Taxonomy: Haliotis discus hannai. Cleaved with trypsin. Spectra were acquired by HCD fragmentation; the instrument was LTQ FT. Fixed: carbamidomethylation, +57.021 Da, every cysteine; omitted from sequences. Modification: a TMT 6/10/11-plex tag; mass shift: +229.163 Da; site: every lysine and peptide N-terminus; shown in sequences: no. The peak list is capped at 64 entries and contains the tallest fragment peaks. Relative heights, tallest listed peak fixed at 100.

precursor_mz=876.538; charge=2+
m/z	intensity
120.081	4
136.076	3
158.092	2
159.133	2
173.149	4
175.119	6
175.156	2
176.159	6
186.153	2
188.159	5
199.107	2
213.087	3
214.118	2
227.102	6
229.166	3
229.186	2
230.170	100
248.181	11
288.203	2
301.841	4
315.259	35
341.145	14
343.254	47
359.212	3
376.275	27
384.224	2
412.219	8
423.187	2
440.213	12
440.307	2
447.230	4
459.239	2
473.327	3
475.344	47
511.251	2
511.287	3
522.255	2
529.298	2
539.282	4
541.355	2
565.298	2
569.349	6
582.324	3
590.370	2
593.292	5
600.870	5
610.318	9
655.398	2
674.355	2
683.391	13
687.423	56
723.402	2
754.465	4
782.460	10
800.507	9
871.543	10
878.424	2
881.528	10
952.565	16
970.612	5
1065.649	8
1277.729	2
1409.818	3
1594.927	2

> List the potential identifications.
LPENVVAIPDVK
Confidence: very strong
Competing matches: n/a

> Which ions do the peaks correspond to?
199.11	int. PE-28
213.09	int. PD
214.12	int. NV
227.10	int. PE
230.17	cleaved tag
315.26	a1
341.15	int. PEN
343.25	b1
376.28	y1
384.22	int. NVVA
440.21	int. PENV
440.31	b2
475.34	y2
539.28	int. PENVV
541.36	a3
569.35	b3
590.37	y3
610.32	int. PENVVA
655.40	a4
683.39	b4
687.42	y4
754.47	a5
782.46	b5
800.51	y5
871.54	y6
881.53	b6
952.57	b7
970.61	y7
1065.65	b8
1277.73	b10
1409.82	y11